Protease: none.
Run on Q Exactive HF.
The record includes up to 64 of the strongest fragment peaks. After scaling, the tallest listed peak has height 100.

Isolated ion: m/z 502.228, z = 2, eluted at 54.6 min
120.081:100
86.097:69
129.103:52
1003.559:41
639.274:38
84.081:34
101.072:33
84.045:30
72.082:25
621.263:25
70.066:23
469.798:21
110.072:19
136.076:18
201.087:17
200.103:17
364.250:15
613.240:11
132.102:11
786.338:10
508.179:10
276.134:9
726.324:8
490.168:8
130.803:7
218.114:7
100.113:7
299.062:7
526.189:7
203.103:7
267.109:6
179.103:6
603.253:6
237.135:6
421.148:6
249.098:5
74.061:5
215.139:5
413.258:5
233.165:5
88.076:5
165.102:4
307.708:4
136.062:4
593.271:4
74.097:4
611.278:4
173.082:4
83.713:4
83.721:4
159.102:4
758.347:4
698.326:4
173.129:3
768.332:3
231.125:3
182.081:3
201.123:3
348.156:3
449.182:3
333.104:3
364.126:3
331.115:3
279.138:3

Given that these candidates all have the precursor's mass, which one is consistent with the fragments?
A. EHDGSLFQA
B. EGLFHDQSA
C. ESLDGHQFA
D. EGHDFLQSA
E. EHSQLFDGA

Option A, EHDGSLFQA. For the b and y ions, the match counts are 5 for A, 0 for B, 1 for C, 0 for D and 1 for E.

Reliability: almost certain
Peak annotations:
mz,ion
84.045,E-H2O immonium
86.097,L/I immonium
101.072,Q immonium
110.072,H immonium
120.081,F immonium
173.129,int(SL-CO)
200.103,y2-H2O
201.087,y2-NH3
201.123,int(SL)
218.114,y2
249.098,b2-H2O
267.109,b2
276.134,int(FQ)
348.156,y3-NH3
364.126,b3-H2O
421.148,b4-H2O
508.179,b5-H2O
526.189,b5
611.278,a6
621.263,b6-H2O
639.274,b6
758.347,a7
768.332,b7-H2O
786.338,b7